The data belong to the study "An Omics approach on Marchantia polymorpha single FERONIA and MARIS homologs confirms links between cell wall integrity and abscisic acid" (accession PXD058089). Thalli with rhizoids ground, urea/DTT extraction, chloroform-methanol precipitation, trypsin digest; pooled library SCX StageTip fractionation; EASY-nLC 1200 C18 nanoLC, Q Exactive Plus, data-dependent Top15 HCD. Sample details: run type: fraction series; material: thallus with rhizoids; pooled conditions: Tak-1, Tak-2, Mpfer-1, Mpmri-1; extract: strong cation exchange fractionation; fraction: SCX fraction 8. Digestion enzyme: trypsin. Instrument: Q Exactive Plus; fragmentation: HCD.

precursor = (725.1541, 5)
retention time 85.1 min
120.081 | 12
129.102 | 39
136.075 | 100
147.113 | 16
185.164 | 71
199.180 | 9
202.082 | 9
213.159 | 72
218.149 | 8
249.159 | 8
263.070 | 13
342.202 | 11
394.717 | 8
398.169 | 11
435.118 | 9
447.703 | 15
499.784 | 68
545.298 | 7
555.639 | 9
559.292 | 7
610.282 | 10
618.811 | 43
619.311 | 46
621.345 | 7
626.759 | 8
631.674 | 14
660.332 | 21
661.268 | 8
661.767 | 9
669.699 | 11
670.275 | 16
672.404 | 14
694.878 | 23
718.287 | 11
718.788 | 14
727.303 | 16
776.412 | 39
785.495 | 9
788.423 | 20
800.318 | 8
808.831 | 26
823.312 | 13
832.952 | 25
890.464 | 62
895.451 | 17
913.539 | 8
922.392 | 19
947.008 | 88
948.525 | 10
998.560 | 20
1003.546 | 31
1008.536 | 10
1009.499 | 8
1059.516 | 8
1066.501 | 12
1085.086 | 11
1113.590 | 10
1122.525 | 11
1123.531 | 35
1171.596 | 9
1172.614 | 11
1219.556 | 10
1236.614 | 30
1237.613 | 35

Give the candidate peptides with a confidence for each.
M[Oxidation]DGDKPYVTDNSNYIIDLYFKDPIKDANAAAK
Est. probability: 0.99
Other candidates: none

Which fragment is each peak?
120.081 imm. F, 129.102 y1-H2O, 136.075 imm. Y, 147.113 y1, 202.082 internal NS, 218.149 y2, 263.070 b2, 342.202 internal IID, 394.717 y8++, 435.118 b4, 499.784 y10++, 545.298 y6, 555.639 y15+++, 621.345 y12++, 626.759 b11++, 631.674 y17+++, 660.332 y7, 661.268 b12-H2O++, 661.767 b12-NH3++, 670.275 b12++, 694.878 y13++, 718.287 b13-H2O++, 718.788 b13-NH3++, 727.303 b13++, 776.412 y14++, 788.423 y8, 800.318 b14-NH3++, 808.831 b14++, 832.952 y15++, 890.464 y16++, 922.392 b8, 947.008 y17++, 998.560 y10, 1003.546 y18++, 1085.086 y19++, 1113.590 y11

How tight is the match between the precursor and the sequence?
Compared with the calculated m/z (725.1542), the error amounts to -0.1 ppm.